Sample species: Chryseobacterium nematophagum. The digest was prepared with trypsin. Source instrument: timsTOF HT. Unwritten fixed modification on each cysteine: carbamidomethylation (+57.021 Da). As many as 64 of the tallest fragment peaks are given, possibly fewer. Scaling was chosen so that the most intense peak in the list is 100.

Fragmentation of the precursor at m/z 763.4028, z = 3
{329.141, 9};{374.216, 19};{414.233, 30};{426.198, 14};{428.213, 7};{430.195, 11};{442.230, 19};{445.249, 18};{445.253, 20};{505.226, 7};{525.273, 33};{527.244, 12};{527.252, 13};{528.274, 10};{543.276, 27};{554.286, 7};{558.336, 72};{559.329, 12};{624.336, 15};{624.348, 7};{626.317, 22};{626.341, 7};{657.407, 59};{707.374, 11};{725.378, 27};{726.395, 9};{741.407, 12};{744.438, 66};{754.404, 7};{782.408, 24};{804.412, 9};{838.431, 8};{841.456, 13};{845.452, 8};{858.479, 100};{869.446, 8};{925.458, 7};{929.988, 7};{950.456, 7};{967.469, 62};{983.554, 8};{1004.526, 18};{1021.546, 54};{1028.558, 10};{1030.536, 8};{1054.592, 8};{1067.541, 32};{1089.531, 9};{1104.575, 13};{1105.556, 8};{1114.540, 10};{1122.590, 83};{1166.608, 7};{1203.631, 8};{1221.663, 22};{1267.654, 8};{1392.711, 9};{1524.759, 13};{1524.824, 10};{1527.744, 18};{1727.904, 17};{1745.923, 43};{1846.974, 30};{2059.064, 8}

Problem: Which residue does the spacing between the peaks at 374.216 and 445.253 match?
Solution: The spacing of 71.037 matches alanine (A), whose residue mass is 71.037.

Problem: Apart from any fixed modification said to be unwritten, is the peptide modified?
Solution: None.

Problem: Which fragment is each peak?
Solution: y3+ 374.216, y4+ 445.253, y5+ 558.336, y6+ 657.407, y7+ 744.438, y8+ 858.479, y9+ 1021.546, y10+ 1122.590, y11+ 1221.663, y17+ 1745.923, y18+ 1846.974, b4+ 329.141, b5+ 442.230, b6+ 543.276, b9+ 782.408, b12+ 1067.541, b13+ 1166.608, b14+ 1267.654, y8-NH3+ 841.456, y9-NH3+ 1004.526, y10-H2O+ 1104.575, y10-NH3+ 1105.556, y17-H2O+ 1727.904, b6-H2O+ 525.273, b11-H2O+ 950.456, b16-NH3+ 1527.744, a5+ 414.233, internal PAAGE 426.198

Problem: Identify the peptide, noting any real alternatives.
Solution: AAEGITPAAGEVVTYNSVLAQAR [0.99]

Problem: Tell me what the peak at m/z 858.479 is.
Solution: That's y8+ at m/z 858.479, in other words the last 8 residues (NSVLAQAR), charge 1+.

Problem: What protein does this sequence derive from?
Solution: RagB/SusD family nutrient uptake outer membrane protein (D1631_01790, A0A3M7TBE5), residues 121 to 143 (shared; other genes: 1).

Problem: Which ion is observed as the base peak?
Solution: m/z 858.479 corresponds to y8+, i.e. the last 8 residues (NSVLAQAR), charge 1+.

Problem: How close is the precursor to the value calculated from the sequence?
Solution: Compared with the calculated m/z (763.4009), the error amounts to +2.5 ppm.